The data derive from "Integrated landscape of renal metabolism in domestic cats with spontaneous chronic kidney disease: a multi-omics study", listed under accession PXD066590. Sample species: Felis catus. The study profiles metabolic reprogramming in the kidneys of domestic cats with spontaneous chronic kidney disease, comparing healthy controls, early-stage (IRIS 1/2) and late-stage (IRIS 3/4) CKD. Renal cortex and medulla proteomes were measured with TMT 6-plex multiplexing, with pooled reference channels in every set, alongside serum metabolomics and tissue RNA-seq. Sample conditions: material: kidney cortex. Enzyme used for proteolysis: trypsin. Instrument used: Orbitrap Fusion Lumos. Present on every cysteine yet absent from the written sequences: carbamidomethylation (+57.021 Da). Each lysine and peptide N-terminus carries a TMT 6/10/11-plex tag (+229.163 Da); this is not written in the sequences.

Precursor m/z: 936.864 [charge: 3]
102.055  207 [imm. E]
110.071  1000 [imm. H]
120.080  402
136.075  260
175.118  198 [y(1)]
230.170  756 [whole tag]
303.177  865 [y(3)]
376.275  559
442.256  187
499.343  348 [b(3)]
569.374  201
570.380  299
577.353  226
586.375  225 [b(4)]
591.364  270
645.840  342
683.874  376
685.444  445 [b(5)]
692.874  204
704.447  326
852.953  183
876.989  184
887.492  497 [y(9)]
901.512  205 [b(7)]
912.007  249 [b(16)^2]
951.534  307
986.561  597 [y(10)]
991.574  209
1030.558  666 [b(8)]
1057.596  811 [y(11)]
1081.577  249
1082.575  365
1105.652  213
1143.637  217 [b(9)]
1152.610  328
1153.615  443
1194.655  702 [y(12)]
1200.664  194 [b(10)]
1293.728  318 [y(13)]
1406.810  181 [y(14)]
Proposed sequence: VAVSVSEELGTTLVHAVAVTVVDGAR
How sure: 0.99
Modified residues: only the fixed ones; Formula: C120[13C]4H211N32[15N]O40; Calculated mass: 2807.5596 Da; Bond coverage: 15 of 25; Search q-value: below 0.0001; From protein: A kinase-anchoring proteins AKAP-5 and AKAP-12 calmodulin (CaM)-binding domain-containing protein (AKAP12, A0ABI7Y1Y1); Species: Felis catus; Measured neutral mass: 2807.570 Da